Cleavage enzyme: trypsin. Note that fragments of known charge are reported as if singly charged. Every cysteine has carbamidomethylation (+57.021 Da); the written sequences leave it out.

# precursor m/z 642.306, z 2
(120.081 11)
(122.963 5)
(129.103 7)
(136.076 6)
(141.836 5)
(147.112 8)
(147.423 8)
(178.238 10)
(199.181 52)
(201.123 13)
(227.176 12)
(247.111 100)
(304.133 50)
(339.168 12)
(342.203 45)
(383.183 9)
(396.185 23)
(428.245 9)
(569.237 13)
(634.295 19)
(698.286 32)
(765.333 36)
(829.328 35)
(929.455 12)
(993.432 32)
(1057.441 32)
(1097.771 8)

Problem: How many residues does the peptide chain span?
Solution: Its length is 11 residues.

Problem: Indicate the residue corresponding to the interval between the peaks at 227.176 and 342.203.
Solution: The separation is 115.027, consistent with aspartate (D) at residue mass 115.027.

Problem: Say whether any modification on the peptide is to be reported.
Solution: Yes. On the peptide: oxidation on M8 and oxidation on M9.

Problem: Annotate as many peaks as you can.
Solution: 129.103 y1-H2O | 147.112 y1 | 199.181 a2 | 201.123 y2-NH3 | 227.176 b2 | 342.203 b3 | 698.286 y6 | 765.333 y7-CH4SO | 829.328 y7 | 1057.441 y9

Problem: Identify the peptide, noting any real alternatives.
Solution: LLDIMEGM[Oxidation]M[Oxidation]AK (0.99)